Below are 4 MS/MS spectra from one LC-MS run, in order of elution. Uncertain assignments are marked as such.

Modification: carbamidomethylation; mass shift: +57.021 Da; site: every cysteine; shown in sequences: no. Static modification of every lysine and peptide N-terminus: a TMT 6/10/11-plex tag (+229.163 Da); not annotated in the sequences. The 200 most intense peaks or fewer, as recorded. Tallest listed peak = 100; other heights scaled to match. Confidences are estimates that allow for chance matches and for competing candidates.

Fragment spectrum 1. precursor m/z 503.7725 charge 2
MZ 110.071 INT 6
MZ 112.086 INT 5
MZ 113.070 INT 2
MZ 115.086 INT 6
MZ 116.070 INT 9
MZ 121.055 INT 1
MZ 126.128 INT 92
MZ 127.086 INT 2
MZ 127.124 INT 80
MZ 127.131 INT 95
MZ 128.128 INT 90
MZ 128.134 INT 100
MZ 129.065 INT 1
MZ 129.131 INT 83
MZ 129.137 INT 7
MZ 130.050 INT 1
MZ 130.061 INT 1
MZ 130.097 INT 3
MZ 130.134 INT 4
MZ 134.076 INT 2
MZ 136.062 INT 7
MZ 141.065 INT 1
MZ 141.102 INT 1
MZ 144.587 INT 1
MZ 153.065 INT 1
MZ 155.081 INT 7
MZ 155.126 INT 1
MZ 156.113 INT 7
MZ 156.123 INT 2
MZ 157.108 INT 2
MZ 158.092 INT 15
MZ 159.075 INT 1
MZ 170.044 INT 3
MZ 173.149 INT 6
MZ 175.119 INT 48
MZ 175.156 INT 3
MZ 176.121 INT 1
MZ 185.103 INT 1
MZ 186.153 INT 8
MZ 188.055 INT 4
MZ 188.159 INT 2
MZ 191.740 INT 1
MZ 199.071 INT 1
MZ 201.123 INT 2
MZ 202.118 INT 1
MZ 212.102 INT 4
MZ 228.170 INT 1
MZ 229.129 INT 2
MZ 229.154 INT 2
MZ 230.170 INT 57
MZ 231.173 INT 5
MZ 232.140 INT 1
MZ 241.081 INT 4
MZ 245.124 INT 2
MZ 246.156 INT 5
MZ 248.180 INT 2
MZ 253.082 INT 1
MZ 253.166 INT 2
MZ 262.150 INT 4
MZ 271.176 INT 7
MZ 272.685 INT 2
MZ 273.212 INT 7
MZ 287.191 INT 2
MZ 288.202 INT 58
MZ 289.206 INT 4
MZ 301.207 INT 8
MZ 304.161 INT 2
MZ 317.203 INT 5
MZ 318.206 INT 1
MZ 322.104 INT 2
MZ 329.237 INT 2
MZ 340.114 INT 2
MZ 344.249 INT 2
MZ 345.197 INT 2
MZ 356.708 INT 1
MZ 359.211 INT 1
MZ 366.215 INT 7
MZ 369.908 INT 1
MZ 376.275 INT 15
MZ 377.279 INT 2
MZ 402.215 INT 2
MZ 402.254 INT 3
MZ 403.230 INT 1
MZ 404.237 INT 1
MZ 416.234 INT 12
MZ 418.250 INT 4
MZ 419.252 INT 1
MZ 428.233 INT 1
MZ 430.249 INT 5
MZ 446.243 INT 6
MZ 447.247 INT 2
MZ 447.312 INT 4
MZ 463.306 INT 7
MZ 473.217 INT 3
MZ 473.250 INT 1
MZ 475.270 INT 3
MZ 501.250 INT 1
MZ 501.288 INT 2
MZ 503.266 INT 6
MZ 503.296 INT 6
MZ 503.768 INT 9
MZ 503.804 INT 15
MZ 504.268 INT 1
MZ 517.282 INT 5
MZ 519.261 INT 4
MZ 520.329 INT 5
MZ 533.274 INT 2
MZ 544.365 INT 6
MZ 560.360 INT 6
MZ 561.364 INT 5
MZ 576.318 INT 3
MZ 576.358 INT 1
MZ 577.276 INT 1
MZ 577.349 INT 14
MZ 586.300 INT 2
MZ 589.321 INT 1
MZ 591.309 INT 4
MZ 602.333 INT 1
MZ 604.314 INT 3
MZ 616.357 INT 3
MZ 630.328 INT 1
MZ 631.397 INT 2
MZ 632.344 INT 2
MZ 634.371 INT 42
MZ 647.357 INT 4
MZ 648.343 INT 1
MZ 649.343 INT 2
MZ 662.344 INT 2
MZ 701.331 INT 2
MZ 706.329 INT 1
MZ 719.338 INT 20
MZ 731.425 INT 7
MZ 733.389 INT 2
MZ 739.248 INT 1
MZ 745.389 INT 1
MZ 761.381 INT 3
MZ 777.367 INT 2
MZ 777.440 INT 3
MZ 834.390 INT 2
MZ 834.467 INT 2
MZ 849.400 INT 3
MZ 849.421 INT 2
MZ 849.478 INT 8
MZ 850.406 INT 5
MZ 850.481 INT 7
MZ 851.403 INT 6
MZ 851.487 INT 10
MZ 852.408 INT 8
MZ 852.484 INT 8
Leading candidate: ADSTDIR
ID confidence: very low, 35%
Runners-up: another sequence or form (medium, 65%)
Precursor neutral mass: 1005.530 Da
Peak annotations: 112.086 -> imm(R-NH3), 126.128 -> tag reporter, 127.124 -> tag reporter, 127.131 -> tag reporter, 128.128 -> tag reporter, 128.134 -> tag reporter, 129.131 -> tag reporter, 129.137 -> tag reporter, 130.134 -> tag reporter, 157.108 -> y1-H2O, 158.092 -> y1-NH3, 175.119 -> y1, 176.121 -> y1+i, 230.170 -> tag ion, 231.173 -> tag ion+i, 271.176 -> y2-NH3, 273.212 -> a1, 288.202 -> y2, 289.206 -> y2+i, 301.207 -> b1, 403.230 -> y3, 416.234 -> b2, 475.270 -> a3, 503.768 -> prec^2, 504.268 -> prec^2+i, 576.318 -> a4, 586.300 -> b4-H2O, 591.309 -> y5, 604.314 -> b4, 701.331 -> b5-H2O, 706.329 -> y6, 719.338 -> b5

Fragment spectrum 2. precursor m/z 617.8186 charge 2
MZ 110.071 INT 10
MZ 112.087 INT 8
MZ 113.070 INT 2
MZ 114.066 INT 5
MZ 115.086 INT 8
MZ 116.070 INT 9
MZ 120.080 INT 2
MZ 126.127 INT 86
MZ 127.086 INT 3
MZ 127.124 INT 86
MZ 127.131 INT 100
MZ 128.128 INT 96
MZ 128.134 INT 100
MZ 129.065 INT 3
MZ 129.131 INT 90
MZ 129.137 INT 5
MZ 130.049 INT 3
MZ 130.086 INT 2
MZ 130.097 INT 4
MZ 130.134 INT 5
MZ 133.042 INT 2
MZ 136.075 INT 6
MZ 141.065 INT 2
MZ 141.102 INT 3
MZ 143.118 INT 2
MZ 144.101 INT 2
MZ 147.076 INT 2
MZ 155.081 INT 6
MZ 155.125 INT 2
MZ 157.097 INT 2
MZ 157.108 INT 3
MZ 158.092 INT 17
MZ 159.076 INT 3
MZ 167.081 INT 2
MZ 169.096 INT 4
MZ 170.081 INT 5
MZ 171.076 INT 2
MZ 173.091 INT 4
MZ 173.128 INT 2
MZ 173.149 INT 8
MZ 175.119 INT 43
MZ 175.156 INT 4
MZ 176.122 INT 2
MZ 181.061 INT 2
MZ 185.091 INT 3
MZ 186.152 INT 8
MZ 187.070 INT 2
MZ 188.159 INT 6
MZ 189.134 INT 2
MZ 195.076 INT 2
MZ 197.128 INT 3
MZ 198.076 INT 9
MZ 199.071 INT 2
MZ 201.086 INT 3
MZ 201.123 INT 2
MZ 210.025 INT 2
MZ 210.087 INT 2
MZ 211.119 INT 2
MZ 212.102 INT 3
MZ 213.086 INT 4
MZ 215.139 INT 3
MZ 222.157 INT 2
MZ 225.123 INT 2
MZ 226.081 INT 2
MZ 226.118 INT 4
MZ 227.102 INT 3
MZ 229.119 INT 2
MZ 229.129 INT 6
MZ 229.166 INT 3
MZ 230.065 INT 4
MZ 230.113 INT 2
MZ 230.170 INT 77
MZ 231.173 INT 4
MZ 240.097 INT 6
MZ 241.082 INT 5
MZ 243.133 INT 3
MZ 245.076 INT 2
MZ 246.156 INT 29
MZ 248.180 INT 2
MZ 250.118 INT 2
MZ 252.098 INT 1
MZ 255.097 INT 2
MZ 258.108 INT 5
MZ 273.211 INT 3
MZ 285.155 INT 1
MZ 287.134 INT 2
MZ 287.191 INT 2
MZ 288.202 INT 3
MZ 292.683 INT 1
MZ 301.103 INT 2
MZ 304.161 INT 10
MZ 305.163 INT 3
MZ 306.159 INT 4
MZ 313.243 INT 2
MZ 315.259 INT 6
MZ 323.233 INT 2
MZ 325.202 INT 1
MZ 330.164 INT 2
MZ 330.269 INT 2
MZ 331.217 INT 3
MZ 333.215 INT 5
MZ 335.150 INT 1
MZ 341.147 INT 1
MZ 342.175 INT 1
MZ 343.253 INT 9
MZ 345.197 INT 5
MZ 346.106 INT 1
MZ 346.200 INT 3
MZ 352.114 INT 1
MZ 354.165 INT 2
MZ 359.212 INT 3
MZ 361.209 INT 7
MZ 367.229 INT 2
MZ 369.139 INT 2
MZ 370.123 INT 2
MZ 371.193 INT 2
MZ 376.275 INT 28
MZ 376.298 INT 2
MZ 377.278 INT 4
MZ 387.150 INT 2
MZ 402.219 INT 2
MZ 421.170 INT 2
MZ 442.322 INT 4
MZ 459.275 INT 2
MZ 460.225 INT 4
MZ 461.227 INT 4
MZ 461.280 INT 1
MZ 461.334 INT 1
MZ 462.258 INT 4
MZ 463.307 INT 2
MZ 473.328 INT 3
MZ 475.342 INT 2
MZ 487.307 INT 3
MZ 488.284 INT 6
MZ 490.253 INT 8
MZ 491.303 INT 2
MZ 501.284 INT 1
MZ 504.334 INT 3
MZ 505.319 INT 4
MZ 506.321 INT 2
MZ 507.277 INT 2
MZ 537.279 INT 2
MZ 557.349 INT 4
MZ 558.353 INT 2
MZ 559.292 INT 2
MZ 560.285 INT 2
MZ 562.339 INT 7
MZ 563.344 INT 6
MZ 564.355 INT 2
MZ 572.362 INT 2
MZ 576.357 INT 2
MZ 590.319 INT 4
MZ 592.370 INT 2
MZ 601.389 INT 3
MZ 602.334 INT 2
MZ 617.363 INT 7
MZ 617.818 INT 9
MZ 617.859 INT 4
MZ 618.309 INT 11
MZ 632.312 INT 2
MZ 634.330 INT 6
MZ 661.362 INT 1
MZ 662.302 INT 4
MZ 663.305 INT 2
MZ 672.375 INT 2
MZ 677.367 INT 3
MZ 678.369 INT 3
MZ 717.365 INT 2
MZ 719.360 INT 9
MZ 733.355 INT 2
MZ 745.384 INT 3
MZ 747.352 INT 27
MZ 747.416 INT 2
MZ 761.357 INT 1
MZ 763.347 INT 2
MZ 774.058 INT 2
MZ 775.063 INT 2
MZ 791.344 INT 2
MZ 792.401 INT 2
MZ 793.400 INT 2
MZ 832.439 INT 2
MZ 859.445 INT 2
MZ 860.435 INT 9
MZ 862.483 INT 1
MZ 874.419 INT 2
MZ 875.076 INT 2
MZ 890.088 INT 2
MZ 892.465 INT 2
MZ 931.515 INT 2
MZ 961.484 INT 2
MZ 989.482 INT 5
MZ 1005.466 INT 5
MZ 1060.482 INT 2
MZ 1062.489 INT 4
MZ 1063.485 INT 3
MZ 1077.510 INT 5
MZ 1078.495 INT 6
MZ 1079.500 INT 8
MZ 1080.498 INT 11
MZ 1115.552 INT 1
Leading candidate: MEQELEAR
ID confidence: low, 60%
Runners-up: another sequence or form (low, 40%)
Precursor neutral mass: 1233.623 Da
Peak annotations: 112.087 -> imm(R-NH3), 126.127 -> tag reporter, 127.124 -> tag reporter, 127.131 -> tag reporter, 128.128 -> tag reporter, 128.134 -> tag reporter, 129.131 -> tag reporter, 129.137 -> tag reporter, 130.134 -> tag reporter, 157.108 -> y1-H2O, 158.092 -> y1-NH3, 175.119 -> y1, 176.122 -> y1+i, 229.129 -> y2-NH3, 230.170 -> tag ion, 231.173 -> tag ion+i, 246.156 -> y2, 333.215 -> a1, 361.209 -> b1, 369.139 -> EQE-H2O internal, 371.193 -> QEL internal, 387.150 -> EQE internal, 462.258 -> a2, 488.284 -> y4, 490.253 -> b2, 590.319 -> a3, 617.818 -> prec^2, 719.360 -> a4, 745.384 -> y6, 747.352 -> b4, 832.439 -> a5, 860.435 -> b5, 874.419 -> y7, 961.484 -> a6, 989.482 -> b6

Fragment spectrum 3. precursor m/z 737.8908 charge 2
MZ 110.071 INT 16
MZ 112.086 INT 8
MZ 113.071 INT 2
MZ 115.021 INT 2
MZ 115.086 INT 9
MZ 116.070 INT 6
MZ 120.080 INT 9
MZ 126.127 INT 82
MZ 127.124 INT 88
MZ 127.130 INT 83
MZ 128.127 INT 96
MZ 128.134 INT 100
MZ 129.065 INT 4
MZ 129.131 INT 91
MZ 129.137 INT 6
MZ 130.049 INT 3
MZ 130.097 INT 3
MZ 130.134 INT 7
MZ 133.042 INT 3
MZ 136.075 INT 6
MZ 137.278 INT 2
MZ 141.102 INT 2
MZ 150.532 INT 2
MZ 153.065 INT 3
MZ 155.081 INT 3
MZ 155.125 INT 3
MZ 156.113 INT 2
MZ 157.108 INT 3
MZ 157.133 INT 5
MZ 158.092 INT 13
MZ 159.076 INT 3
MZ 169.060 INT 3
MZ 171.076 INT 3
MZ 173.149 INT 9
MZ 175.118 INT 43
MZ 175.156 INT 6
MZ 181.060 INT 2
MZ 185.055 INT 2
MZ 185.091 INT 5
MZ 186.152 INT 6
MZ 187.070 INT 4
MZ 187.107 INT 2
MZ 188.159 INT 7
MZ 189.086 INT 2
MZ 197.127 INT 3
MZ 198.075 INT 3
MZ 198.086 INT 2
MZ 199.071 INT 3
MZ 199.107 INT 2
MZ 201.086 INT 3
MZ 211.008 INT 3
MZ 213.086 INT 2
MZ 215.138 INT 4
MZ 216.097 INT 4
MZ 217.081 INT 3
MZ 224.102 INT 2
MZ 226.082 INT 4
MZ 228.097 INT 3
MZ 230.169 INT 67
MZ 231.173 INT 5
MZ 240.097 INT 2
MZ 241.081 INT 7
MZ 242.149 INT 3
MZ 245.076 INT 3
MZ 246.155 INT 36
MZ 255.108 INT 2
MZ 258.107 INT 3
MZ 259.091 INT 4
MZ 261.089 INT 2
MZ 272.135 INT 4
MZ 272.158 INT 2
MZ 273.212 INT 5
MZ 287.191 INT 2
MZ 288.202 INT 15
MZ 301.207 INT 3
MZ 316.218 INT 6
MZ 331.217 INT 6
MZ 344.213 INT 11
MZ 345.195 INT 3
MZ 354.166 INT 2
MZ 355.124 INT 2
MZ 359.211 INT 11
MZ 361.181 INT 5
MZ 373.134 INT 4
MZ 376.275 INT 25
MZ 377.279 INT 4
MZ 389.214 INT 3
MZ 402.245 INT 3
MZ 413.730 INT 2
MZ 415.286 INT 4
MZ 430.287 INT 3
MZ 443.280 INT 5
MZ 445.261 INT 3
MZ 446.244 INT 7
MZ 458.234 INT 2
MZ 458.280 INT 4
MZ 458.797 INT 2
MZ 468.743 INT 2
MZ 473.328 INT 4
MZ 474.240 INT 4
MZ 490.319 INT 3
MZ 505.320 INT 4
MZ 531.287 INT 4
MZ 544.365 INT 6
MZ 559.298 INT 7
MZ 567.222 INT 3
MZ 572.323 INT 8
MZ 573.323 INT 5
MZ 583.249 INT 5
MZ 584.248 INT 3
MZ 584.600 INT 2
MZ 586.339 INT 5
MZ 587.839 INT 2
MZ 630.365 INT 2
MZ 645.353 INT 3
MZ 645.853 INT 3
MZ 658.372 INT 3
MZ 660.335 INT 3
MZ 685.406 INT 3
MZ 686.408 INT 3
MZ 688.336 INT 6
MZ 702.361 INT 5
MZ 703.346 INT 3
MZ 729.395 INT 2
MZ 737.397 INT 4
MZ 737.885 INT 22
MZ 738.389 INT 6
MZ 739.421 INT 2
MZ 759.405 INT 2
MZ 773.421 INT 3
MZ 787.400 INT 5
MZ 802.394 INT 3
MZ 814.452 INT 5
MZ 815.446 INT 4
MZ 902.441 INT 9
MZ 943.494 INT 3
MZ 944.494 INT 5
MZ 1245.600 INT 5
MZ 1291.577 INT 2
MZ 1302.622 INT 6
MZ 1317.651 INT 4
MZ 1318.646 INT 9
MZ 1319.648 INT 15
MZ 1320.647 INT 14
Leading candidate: none found
Precursor neutral mass: 1473.767 Da

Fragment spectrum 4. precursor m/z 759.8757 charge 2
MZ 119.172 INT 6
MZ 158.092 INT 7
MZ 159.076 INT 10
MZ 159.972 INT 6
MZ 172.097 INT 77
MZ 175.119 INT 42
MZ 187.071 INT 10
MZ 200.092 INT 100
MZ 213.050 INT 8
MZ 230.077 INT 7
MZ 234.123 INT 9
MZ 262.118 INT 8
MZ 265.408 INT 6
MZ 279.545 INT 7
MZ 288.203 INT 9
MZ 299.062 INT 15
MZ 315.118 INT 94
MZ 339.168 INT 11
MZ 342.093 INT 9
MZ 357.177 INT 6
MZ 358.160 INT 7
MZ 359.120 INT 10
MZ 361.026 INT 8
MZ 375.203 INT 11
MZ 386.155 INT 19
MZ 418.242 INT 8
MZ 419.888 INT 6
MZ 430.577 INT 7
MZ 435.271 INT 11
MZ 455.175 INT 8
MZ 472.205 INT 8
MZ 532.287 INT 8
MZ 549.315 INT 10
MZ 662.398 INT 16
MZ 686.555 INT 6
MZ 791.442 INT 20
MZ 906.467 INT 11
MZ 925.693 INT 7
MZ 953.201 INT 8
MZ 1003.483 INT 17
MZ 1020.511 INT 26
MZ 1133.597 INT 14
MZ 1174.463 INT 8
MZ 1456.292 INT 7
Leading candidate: not identified
Precursor neutral mass: 1517.737 Da

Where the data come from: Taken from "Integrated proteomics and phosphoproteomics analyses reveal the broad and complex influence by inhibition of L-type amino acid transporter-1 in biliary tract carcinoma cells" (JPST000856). This sample is of Homo sapiens origin. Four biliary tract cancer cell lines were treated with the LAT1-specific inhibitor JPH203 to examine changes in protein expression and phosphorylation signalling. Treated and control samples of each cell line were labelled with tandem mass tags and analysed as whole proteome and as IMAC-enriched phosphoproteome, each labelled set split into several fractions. Conditions of this sample: strain: HuCCT1; material: biliary tract cancer cells; extract: whole proteome. Digestion enzyme: trypsin. The spectra were recorded on Q Exactive.